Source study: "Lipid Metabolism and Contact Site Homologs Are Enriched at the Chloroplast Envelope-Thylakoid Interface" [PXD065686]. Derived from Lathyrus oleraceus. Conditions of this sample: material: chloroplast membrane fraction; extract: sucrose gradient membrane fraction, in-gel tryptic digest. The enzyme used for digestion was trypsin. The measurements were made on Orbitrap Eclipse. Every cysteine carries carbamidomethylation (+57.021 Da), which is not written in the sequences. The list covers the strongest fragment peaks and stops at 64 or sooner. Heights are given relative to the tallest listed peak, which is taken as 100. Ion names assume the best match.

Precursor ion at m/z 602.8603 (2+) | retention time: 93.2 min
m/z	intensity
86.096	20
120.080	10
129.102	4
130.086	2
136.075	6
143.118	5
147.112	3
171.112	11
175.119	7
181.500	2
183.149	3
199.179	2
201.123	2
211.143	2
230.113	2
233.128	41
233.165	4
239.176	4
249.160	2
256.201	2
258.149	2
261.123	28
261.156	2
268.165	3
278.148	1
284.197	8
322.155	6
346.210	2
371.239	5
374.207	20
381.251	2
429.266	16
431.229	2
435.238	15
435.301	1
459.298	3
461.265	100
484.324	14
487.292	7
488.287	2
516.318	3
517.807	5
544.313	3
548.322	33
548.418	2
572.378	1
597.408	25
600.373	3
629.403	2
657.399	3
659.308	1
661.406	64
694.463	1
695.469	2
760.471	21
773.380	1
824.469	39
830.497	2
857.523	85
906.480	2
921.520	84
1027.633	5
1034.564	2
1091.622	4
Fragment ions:
y1 +R 175.12
y2 +M(+15.99) 322.16
y3 +I 435.24
y4 +L 548.32
y5 +L 661.41
y6 +Y 824.47
y7 +P 921.52
y7++ 461.27
y8++ +L 517.81
y9 +G 1091.62
b2 +LG 171.11
b3 +L 284.20
b4 +P 381.25
b5 +Y 544.31
b6 +L 657.40
y3-CH4SO 371.24
y4-CH4SO 484.32
y5-CH4SO 597.41
y6-CH4SO 760.47
y7-CH4SO 857.52
y7-CH4SO++ 429.27
y9-CH4SO 1027.63
a2 143.12
a3 256.20
a5 516.32
a6 629.40
LP-CO internal 183.15
LP internal 211.14
PY-CO internal 233.13
PY internal 261.12
GLP internal 268.17
LPY internal 374.21
GLPY internal 431.23
LPYL internal 487.29
PYLLI internal 600.37
imm. L/I 86.10
imm. Y 136.08
Match: LGLPYLLIM(+15.99)R - 99%
Formula: C57H97N13O13S; Theoretical neutral mass: 1203.7050 Da; Precursor mass error: +0.9 ppm; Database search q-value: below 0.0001; Source protein: Ascorbate transporter (KIW84_033599, A0A9D4XX09); Protein's organism: Pisum sativum; Observed mass: 1203.706 Da